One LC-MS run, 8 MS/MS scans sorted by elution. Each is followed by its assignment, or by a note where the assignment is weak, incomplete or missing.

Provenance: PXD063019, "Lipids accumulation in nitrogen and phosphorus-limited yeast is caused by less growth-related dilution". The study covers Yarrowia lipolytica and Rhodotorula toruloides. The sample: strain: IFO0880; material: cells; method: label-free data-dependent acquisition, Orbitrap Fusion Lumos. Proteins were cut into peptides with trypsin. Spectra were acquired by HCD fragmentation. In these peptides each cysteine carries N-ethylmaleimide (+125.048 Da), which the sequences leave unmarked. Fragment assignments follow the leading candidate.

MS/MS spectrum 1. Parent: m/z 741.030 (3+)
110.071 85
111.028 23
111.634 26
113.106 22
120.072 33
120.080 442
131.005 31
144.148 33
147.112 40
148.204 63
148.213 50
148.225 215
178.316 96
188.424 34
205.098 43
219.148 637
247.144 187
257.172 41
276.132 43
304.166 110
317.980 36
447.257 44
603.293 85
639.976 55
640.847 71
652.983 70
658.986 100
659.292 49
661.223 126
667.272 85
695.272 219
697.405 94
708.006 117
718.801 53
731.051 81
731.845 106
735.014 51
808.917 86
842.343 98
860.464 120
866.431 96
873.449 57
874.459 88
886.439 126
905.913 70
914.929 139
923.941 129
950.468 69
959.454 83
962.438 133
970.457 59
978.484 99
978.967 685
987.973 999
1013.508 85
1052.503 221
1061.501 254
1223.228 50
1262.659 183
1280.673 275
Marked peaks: 147.112 = y1+ | 447.257 = y4+ | 697.405 = y6+ | 860.464 = y7+ | 1013.508 = y8+ | 1280.673 = y11+ | 640.847 = y11++ | 808.917 = y14++ | 866.431 = y15++ | 923.941 = y16++ | 959.454 = y17++ | 639.976 = y17+++ | 987.973 = y18++ | 658.986 = y18+++ | 1061.501 = y19++ | 708.006 = y19+++ | 247.144 = b2+ | 304.166 = b3+ | 1262.659 = y11-H2O+ | 914.929 = y16-H2O++ | 950.468 = y17-H2O++ | 978.967 = y18-H2O++ | 1052.503 = y19-H2O++ | 219.148 = a2+ | 735.014 = precursor-H2O+++ | 205.098 = int(FG) | 276.132 = int(FGA) | 110.071 = imm. H | 120.080 = imm. F
Peptide call: VFGADDQAHPAVH(+15.99)YLHNSVK
Estimated confidence: 0.90
Mods: oxidation on H13; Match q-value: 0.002

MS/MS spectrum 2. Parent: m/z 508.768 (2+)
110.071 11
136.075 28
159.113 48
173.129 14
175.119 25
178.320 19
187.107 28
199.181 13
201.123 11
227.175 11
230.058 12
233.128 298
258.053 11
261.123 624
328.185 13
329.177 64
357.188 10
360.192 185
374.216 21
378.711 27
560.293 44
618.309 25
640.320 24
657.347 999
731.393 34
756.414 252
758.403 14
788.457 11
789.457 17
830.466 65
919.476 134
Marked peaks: 175.119 = y1+ | 374.216 = y3+ | 560.293 = y4+ | 657.347 = y5+ | 329.177 = y5++ | 756.414 = y6+ | 378.711 = y6++ | 919.476 = y7+ | 261.123 = b2+ | 360.192 = b3+ | 357.188 = y3-NH3+ | 640.320 = y5-NH3+ | 233.128 = a2+ | 136.075 = imm. Y
Peptide call: PYVPWAQR
Estimated confidence: 0.99
Mods: none; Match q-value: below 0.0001

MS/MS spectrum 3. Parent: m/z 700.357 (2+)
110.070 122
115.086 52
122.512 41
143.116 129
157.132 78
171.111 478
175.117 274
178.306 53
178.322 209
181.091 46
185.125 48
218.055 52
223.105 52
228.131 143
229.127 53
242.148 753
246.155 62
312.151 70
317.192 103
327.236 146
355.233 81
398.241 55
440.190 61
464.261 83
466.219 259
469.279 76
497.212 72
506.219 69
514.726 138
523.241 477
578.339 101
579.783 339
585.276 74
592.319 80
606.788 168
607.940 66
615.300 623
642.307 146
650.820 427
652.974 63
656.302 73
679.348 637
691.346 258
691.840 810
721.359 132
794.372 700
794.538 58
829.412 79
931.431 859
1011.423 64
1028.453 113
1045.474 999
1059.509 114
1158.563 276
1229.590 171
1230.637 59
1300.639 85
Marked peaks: 175.117 = y1+ | 246.155 = y2+ | 317.192 = y3+ | 464.261 = y4+ | 592.319 = y5+ | 679.348 = y6+ | 794.372 = y7+ | 931.431 = y8+ | 466.219 = y8++ | 1045.474 = y9+ | 523.241 = y9++ | 1158.563 = y10+ | 579.783 = y10++ | 1229.590 = y11+ | 615.300 = y11++ | 1300.639 = y12+ | 650.820 = y12++ | 171.111 = b2+ | 242.148 = b3+ | 355.233 = b4+ | 469.279 = b5+ | 721.359 = b7+ | 229.127 = y2-NH3+ | 1028.453 = y9-NH3+ | 514.726 = y9-NH3++ | 606.788 = y11-NH3++ | 642.307 = y12-NH3++ | 143.116 = a2+ | 327.236 = a4+ | 691.346 = precursor-H2O++ | 691.840 = precursor-NH3++ | 157.132 = int(AL-CO) | 185.125 = int(AL) | 228.131 = int(LN) | 110.070 = imm. H
Peptide call: VAALNHDSQFAAR
Estimated confidence: 0.99
Mods: none; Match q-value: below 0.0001; Cleavage: one end was not made by the enzyme

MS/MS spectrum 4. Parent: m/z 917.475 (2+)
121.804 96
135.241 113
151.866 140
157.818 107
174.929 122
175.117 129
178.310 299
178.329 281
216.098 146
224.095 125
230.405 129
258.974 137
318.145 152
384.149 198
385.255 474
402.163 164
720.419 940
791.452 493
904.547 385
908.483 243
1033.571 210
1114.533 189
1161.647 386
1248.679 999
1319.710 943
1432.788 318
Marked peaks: 175.117 = y1+ | 385.255 = y3+ | 720.419 = y6+ | 791.452 = y7+ | 904.547 = y8+ | 1033.571 = y9+ | 1161.647 = y10+ | 1248.679 = y11+ | 1319.710 = y12+ | 1432.788 = y13+ | 402.163 = b4+ | 1114.533 = b11+ | 384.149 = b4-H2O+ | 908.483 = precursor-H2O++ | 216.098 = int(SQ)
Peptide call: N(+0.98)ASQIASQELAPTHPIR
Estimated confidence: 0.80
Runners-up: NASQ(+0.98)IASQELAPTHPIR, probability 0.10

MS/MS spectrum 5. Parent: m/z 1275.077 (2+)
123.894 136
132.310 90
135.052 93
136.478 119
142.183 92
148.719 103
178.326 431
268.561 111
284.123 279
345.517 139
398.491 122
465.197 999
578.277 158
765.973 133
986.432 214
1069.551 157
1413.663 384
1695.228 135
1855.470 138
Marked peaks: 465.197 = y4+ | 578.277 = y5+ | 1069.551 = b9+ | 1413.663 = b12+ | 986.432 = b18++ | 284.123 = int(PAD)
Peptide call: YEGIQLEHVETNPM(+15.99)AEGGLPADY
Estimated confidence: 0.55

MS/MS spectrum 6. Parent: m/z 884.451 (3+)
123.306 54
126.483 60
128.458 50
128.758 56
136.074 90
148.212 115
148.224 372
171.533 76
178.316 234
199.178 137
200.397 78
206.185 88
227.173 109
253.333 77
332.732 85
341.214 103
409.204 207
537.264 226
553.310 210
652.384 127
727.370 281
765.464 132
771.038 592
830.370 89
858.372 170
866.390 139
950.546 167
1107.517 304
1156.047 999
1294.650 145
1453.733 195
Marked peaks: 553.310 = y5+ | 652.384 = y6+ | 765.464 = y7+ | 950.546 = y9+ | 1453.733 = y14+ | 727.370 = y14++ | 1107.517 = y22++ | 1156.047 = y23++ | 771.038 = y23+++ | 227.173 = b2+ | 341.214 = b3+ | 199.178 = a2+
Peptide call: LLNPPTASDTSTPFGSDGQLVAGHIR
Estimated confidence: 0.90
Mods: none; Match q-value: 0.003; Cleavage: one end was not made by the enzyme

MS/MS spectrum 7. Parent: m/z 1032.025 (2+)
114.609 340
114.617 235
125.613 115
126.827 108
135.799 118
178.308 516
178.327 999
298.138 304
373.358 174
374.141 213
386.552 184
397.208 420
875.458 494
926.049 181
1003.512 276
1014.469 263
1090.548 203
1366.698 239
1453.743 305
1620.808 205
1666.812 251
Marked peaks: 875.458 = y8+ | 1003.512 = y9+ | 1090.548 = y10+ | 1366.698 = y12+ | 1453.743 = y13+ | 1666.812 = y15+ | 298.138 = b3+ | 397.208 = b4+
Peptide call: PAEVVNSYLSQPNFVEAAK
Estimated confidence: 0.90
Mods: none; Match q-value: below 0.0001

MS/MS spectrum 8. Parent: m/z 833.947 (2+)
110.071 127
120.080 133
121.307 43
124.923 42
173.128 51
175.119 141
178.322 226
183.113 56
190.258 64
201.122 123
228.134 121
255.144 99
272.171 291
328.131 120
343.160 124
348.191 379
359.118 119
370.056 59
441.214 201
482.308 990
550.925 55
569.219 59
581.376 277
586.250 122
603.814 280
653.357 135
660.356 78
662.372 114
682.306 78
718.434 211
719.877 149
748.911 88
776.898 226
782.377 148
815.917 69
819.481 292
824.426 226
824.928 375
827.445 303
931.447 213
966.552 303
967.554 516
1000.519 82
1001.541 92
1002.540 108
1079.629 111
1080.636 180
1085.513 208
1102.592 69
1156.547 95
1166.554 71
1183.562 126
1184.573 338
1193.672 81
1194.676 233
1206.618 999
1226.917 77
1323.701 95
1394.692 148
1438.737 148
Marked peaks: 175.119 = y1+ | 272.171 = y2+ | 482.308 = y4+ | 581.376 = y5+ | 718.434 = y6+ | 819.481 = y7+ | 966.552 = y8+ | 1079.629 = y9+ | 1193.672 = y10+ | 228.134 = b2+ | 343.160 = b3+ | 586.250 = b5+ | 1183.562 = b10+ | 255.144 = y2-NH3+ | 569.219 = b5-NH3+ | 682.306 = b6-NH3+ | 1166.554 = b10-NH3+ | 824.426 = precursor-NH3++ | 359.118 = int(NDE) | 110.071 = imm. H | 120.080 = imm. F | 824.928 = precursor-NH3++ 13C | 967.554 = y8+ 13C | 1080.636 = y9+ 13C | 1184.573 = b10+ 13C | 1194.676 = y10+ 13C
Peptide call: LNDENLFTHVPIPR isolated at M+2
Estimated confidence: 0.70
Runners-up: LNDEN(+0.98)LFTHVPIPR isolated at M+1, probability 0.30
A deamidated peptide is hard to tell from a heavier isotope of the unmodified one.